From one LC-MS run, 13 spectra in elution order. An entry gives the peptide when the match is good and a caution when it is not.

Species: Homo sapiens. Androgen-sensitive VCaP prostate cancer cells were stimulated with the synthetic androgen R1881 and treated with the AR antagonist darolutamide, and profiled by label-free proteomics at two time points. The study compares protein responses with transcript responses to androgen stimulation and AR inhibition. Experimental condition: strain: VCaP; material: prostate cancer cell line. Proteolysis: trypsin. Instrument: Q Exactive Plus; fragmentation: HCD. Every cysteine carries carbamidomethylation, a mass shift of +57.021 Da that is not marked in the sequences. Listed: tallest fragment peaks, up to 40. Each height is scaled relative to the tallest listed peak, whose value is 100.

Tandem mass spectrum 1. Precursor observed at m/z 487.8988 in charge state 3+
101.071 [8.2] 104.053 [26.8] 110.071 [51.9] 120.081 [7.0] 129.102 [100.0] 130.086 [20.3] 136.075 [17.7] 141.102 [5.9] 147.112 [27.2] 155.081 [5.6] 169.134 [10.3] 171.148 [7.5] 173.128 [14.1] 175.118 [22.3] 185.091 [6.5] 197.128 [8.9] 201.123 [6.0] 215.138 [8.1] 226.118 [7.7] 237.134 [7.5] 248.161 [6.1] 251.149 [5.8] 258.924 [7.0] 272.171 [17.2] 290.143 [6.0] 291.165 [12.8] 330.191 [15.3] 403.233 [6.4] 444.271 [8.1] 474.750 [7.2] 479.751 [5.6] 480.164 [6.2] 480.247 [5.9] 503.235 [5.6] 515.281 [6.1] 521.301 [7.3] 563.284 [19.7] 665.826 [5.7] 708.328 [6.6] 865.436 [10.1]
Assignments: 104.05 (M immonium), 110.07 (H immonium), 129.10 (y1-H2O), 130.09 (y1-NH3), 147.11 (y1), 480.16 (b4-H2O), 563.28 (y5), 665.83 (y12++), 865.44 (y8)
What it could be:
1) MNN(deam)HVSSKPSTMK - 45%
2) MN(deam)NHVSSKPSTMK - 35%
3) none of these - 20%
The site of the modification is ambiguous.
Observed mass: 1460.675 Da

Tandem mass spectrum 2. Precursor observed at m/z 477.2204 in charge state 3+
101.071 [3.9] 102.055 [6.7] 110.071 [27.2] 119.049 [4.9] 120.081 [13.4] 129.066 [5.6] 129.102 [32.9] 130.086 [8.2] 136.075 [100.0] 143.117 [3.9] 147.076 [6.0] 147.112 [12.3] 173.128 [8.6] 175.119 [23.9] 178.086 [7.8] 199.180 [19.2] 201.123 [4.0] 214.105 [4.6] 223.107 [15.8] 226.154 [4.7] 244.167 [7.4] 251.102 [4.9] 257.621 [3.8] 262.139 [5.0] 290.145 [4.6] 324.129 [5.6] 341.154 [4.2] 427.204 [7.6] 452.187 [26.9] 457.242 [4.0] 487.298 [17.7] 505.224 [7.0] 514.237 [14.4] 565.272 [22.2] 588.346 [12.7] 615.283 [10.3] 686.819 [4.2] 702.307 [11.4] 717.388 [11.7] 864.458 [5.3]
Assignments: 101.07 (Q immonium), 110.07 (H immonium), 136.08 (Y immonium), 175.12 (y1), 214.11 (y3++), 223.11 (internal YS-CO), 251.10 (internal YS), 257.62 (y4++), 290.15 (y2), 324.13 (b3), 427.20 (y3), 452.19 (b4), 514.24 (y4), 565.27 (b5), 615.28 (y5), 702.31 (y6)
What it could be:
1) (fo)-GTHQLYSTSHDR - 85%
2) GT(fo)HQLYSTSHDR - 5%
The site of the modification is ambiguous.
Modified residues: formylation on the N-terminus
Formula: C59H88N20O22
Intensity explained: 57%
Backbone bonds with an ion: 9 of 11
Taxon: Homo sapiens
Observed mass: 1428.639 Da

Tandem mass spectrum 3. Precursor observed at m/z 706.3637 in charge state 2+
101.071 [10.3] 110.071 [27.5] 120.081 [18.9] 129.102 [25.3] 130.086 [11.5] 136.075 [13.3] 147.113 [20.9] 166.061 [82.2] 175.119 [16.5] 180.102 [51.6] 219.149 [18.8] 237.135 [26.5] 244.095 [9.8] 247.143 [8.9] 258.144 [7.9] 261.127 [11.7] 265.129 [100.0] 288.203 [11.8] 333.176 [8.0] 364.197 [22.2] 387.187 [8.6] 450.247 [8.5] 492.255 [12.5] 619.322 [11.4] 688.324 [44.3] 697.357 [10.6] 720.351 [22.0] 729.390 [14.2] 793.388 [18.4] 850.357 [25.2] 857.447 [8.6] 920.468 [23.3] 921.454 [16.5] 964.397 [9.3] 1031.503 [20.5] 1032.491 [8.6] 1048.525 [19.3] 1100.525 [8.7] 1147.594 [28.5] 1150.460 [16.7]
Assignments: 101.07 (Q immonium), 110.07 (H immonium), 129.10 (y1-H2O), 130.09 (y1-NH3), 147.11 (y1), 166.06 (b1), 237.14 (a2), 258.14 (y2-H2O), 265.13 (b2), 364.20 (b3), 387.19 (y3-NH3), 492.26 (b4), 697.36 (precursor-H2O++), 720.35 (y6), 920.47 (y8), 1031.50 (y9-NH3), 1048.53 (y9), 1147.59 (y10)
What it could be:
1) (fo)-HVVQSISTQQEK - 90%
Modified residues: formylation on the N-terminus
Formula: C59H98N18O22
Intensity explained: 57%
Backbone bonds with an ion: 6 of 11
Taxon: Homo sapiens
Observed mass: 1410.713 Da

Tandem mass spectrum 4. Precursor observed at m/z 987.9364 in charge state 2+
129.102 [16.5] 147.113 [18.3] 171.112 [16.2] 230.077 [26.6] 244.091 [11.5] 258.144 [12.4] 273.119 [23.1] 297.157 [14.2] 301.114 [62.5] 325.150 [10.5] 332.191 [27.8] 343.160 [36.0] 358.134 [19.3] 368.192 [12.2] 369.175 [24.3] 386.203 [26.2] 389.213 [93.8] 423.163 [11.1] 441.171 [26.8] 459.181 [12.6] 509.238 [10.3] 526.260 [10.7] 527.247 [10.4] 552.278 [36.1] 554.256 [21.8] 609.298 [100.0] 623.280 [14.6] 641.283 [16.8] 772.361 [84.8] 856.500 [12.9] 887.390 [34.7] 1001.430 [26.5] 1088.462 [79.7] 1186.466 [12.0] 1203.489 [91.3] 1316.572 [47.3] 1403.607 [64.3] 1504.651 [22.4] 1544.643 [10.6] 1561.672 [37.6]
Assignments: 129.10 (y1-H2O), 147.11 (y1), 171.11 (b2), 230.08 (internal ND), 244.09 (internal GDA), 258.14 (y2-NH3), 301.11 (internal GGDA), 325.15 (b4-H2O), 332.19 (y3), 343.16 (b4), 389.21 (y4), 552.28 (y5), 554.26 (b7-H2O), 609.30 (y6), 641.28 (b8-H2O), 772.36 (y7), 887.39 (y8), 1001.43 (y9), 1088.46 (y10), 1316.57 (y12), 1403.61 (y13), 1504.65 (y14), 1544.64 (y15-NH3), 1561.67 (y15)
What it could be:
1) IGGDAGTSLN(deam)SNDYGYGGQK - 99%
Modified residues: deamidation on N10
Formula: C82H123N23O34
Intensity explained: 73%
Backbone bonds with an ion: 15 of 19
Taxon: Homo sapiens
Observed mass: 1973.858 Da

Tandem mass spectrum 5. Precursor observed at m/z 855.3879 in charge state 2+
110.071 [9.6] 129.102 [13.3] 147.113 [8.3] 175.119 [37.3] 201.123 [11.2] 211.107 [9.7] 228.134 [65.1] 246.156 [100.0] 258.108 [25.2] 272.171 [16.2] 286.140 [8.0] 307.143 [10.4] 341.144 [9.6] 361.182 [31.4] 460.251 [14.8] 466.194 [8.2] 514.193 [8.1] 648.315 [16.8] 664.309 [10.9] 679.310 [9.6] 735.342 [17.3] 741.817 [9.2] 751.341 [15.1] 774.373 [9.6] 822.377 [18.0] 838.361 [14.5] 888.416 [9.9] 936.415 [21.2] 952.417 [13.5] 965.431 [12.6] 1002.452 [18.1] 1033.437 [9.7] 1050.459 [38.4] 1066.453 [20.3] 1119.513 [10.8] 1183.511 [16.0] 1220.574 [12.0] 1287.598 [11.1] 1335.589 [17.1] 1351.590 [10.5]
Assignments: 175.12 (y1), 211.11 (b2-NH3), 228.13 (b2), 246.16 (y2), 286.14 (internal N(deam)GI), 361.18 (y3), 460.25 (y4), 648.32 (y6), 735.34 (y7), 741.82 (y14++), 822.38 (y8), 936.42 (y9), 1033.44 (y10-NH3), 1050.46 (y10), 1220.57 (y12), 1335.59 (y13)
What it could be:
1) INM(ox)N(deam)GINNSSGMVDAR - 99%
Modified residues: oxidation on M3 and deamidation on N4
Formula: C66H112N22O27S2
Intensity explained: 58%
Backbone bonds with an ion: 12 of 15
Taxon: Homo sapiens
Observed mass: 1708.761 Da

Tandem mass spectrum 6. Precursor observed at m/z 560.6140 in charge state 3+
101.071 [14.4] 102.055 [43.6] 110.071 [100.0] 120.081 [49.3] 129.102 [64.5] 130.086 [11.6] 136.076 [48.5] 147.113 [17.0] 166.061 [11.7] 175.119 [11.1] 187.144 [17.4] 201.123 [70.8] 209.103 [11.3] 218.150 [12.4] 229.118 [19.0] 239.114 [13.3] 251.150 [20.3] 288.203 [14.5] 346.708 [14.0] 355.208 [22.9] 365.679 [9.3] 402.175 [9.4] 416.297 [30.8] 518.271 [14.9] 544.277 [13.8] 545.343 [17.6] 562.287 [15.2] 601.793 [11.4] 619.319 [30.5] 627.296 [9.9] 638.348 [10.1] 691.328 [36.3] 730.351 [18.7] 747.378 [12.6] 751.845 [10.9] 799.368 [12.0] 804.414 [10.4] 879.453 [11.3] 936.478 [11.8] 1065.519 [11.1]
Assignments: 101.07 (Q immonium), 102.06 (E immonium), 110.07 (H immonium), 129.10 (y1-H2O), 130.09 (y1-NH3), 136.08 (Y immonium), 147.11 (y1), 201.12 (y2-NH3), 209.10 (internal HA), 218.15 (y2), 355.21 (y3), 365.68 (y6-NH3++), 402.18 (internal TYH), 518.27 (y4), 544.28 (b4-H2O), 562.29 (b4), 619.32 (y5), 691.33 (b5), 730.35 (y6-NH3), 747.38 (y6), 804.41 (b6)
What it could be:
1) (fo)-LYKEELEQTYHAK - 85%
2) none of these - 15%
Modified residues: formylation on the N-terminus
Formula: C76H114N18O25
Intensity explained: 66%
Backbone bonds with an ion: 9 of 12
Taxon: Homo sapiens
Observed mass: 1678.820 Da

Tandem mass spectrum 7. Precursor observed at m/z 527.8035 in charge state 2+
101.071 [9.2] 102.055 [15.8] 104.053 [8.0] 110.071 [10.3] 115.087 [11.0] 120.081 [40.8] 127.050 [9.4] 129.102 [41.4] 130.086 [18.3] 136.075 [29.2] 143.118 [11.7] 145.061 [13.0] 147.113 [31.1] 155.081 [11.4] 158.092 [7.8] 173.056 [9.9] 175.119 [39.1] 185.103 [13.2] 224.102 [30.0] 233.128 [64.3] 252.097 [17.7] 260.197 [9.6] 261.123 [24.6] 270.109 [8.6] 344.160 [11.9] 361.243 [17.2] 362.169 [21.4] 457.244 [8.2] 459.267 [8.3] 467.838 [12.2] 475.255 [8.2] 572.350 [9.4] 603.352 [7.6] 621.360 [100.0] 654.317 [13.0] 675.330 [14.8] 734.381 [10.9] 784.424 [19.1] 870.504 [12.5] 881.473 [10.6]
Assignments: 102.06 (E immonium), 158.09 (y1-NH3), 175.12 (y1), 185.10 (b1), 654.32 (b6), 870.50 (y8)
What it could be:
1) (fo)-RPTAAELLR - 35%
2) none of these - 65%
Observed mass: 1053.592 Da

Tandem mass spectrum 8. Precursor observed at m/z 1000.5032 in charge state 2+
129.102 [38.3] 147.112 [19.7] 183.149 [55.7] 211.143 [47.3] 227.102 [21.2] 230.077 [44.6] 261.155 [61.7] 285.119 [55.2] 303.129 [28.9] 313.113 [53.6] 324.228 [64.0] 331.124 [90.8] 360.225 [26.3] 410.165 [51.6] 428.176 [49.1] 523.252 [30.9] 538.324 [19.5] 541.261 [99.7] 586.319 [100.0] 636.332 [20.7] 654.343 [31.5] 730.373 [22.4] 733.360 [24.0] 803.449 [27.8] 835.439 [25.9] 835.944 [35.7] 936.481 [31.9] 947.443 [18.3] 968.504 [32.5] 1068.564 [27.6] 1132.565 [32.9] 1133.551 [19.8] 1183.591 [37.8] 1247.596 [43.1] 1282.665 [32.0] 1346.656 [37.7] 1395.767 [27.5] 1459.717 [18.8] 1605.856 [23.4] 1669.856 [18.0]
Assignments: 129.10 (y1-H2O), 147.11 (y1), 183.15 (internal PI-CO), 211.14 (internal PI), 227.10 (internal PE), 230.08 (b2), 261.16 (y2), 303.13 (a3), 313.11 (b3-H2O), 324.23 (internal PIL), 331.12 (b3), 360.23 (y3), 410.17 (b4-H2O), 428.18 (b4), 523.25 (b5-H2O), 538.32 (internal PILVD), 541.26 (b5), 586.32 (y5), 636.33 (b6-H2O), 654.34 (b6), 730.37 (y13++), 733.36 (y6), 803.45 (y15-CH4SO++), 835.44 (y15++), 835.94 (y15++ isotope), 947.44 (y8), 968.50 (precursor-CH4SO++), 1068.56 (y10-CH4SO), 1132.57 (y10), 1183.59 (y11-CH4SO), 1247.60 (y11), 1282.67 (y12-CH4SO), 1346.66 (y12)
What it could be:
1) (fo)-SNTPILVDGKDVM(ox)PEVNK - 90%
Modified residues: formylation on the N-terminus and oxidation on M13
Formula: C85H142N22O31S
Intensity explained: 87%
Backbone bonds with an ion: 13 of 17
Taxon: Homo sapiens
Observed mass: 1998.992 Da

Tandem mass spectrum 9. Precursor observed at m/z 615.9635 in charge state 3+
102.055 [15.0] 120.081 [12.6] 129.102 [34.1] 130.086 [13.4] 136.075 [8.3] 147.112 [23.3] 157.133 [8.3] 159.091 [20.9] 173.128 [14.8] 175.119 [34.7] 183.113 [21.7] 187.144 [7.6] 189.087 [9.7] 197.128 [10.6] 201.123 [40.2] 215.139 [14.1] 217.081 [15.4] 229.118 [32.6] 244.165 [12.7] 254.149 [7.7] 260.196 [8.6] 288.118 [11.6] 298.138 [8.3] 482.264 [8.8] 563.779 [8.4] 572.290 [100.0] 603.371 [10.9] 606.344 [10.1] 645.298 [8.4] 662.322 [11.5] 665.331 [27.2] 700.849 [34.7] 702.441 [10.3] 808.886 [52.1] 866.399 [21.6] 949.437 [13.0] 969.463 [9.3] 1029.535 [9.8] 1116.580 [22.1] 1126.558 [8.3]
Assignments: 102.06 (E immonium), 159.09 (W immonium), 175.12 (y1), 189.09 (internal SE-CO), 201.12 (a2), 217.08 (internal SE), 229.12 (b2), 254.15 (internal PGV), 288.12 (internal SEA), 298.14 (b3-H2O), 482.26 (internal PGVLD), 563.78 (y10-NH3++), 572.29 (y10++), 645.30 (y5-NH3), 662.32 (y5), 665.33 (y11++), 700.85 (y12++), 808.89 (y14++), 866.40 (y15++)
What it could be:
1) LDSEAWPGVLDSERDR as its M+1 isotope - 90%
Modified residues: none
Formula: C78H121N23O29
Intensity explained: 62%
Backbone bonds with an ion: 7 of 15
Taxon: Homo sapiens
Observed mass: 1844.869 Da (M+1 peak)

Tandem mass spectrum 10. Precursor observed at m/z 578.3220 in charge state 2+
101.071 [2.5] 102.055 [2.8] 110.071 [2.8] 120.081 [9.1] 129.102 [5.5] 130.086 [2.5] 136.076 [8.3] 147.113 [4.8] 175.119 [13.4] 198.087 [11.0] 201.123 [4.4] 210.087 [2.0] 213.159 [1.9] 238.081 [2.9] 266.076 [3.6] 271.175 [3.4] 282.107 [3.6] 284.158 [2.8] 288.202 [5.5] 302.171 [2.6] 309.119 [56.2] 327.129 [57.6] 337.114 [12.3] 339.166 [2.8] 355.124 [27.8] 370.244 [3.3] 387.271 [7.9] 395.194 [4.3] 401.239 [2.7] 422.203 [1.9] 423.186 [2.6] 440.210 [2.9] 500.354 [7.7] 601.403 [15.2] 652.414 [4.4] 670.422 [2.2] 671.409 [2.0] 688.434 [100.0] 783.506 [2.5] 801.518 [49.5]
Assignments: 102.06 (a1), 175.12 (y1), 201.12 (internal IS), 213.16 (internal IV), 266.08 (b3-H2O), 271.18 (y2-NH3), 284.16 (internal IST-H2O), 288.20 (y2), 302.17 (internal IST), 327.13 (a4), 337.11 (b4-H2O), 339.17 (internal D(-h2o)GAI), 355.12 (b4), 370.24 (y3-NH3), 387.27 (y3), 401.24 (internal STIV), 500.35 (y4), 601.40 (y5), 670.42 (y6-H2O), 671.41 (y6-NH3), 688.43 (y6), 783.51 (y7-H2O), 801.52 (y7)
What it could be:
1) ED(-h2o)GAISTIVLR - 65%
2) E(-h2o)DGAISTIVLR - 25%
The site of the modification is ambiguous.
Taxon: Homo sapiens
Observed mass: 1154.629 Da

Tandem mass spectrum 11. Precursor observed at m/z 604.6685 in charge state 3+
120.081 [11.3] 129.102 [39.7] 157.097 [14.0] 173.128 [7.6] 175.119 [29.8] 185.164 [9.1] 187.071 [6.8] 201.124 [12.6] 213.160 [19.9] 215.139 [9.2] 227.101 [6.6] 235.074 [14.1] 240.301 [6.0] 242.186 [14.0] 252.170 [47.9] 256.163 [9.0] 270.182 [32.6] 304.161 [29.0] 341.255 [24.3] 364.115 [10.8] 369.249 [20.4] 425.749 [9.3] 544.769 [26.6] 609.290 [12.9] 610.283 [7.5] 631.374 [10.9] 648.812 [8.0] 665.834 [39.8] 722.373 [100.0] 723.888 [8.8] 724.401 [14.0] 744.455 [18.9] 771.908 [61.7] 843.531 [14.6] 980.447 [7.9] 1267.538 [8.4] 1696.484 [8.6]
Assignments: 129.10 (a1), 157.10 (b1), 175.12 (y1), 185.16 (internal LV-CO), 187.07 (internal EG), 213.16 (internal LV), 242.19 (a2), 252.17 (b2-H2O), 270.18 (b2), 304.16 (y2), 341.26 (a3), 369.25 (b3), 544.77 (y9++), 609.29 (y10++), 665.83 (y11++), 722.37 (y12++), 771.91 (y13++)
What it could be:
1) (fo)-KLVILEGELERAEER - 80%
2) none of these - 20%
Observed mass: 1810.984 Da

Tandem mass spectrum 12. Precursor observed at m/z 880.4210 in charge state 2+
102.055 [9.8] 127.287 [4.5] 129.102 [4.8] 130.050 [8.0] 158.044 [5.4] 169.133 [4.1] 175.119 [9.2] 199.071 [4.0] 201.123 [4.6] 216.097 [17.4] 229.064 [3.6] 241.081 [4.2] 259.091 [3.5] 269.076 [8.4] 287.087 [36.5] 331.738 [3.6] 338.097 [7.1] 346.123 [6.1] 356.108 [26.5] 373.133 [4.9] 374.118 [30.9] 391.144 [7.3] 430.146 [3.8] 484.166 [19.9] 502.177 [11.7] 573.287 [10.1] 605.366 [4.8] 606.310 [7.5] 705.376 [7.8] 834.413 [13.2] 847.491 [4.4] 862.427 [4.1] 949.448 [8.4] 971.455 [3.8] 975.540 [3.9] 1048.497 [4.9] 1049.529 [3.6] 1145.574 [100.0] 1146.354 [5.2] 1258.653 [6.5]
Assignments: 102.06 (E immonium), 130.05 (a1), 158.04 (b1), 175.12 (y1), 216.10 (internal SQ), 259.09 (a2), 269.08 (b2-H2O), 287.09 (b2), 346.12 (a3), 356.11 (b3-H2O), 374.12 (b3), 484.17 (b4-H2O), 502.18 (b4), 573.29 (y9++), 606.31 (y4), 705.38 (y5), 834.41 (y6), 949.45 (y7), 1145.57 (y9), 1258.65 (y10)
What it could be:
1) (fo)-EESQIPVDEVFFHR - 90%
Modified residues: formylation on the N-terminus
Formula: C79H114N20O26
Intensity explained: 79%
Backbone bonds with an ion: 10 of 13
Taxon: Homo sapiens
Observed mass: 1758.827 Da

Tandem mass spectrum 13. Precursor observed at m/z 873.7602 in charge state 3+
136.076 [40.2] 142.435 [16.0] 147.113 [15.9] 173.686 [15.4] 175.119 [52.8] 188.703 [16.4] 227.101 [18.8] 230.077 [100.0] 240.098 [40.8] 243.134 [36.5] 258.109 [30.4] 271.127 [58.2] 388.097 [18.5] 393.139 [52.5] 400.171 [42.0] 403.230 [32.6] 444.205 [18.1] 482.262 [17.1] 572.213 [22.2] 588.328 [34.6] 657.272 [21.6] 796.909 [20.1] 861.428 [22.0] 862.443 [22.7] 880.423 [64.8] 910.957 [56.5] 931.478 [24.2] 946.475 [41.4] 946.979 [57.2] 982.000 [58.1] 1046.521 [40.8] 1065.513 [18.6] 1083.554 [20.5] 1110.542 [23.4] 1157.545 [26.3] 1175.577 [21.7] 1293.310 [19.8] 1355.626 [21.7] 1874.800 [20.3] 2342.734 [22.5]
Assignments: 175.12 (y1), 240.10 (internal EQ-H2O), 243.13 (a2), 258.11 (internal EQ), 271.13 (b2), 400.17 (b3), 403.23 (y3), 657.27 (b5), 796.91 (y13++), 861.43 (y14++), 880.42 (y7), 910.96 (y15++), 946.48 (y16++), 946.98 (y16++ isotope), 982.00 (y17++), 1046.52 (y18++), 1110.54 (y19++), 1355.63 (b12)
What it could be:
1) (fo)-EIEQEAAVELSQLRDPQHDLDR - 85%
2) none of these - 15%
Modified residues: formylation on the N-terminus
Formula: C109H175N33O42
Intensity explained: 55%
Backbone bonds with an ion: 12 of 21
Taxon: Homo sapiens
Observed mass: 2618.259 Da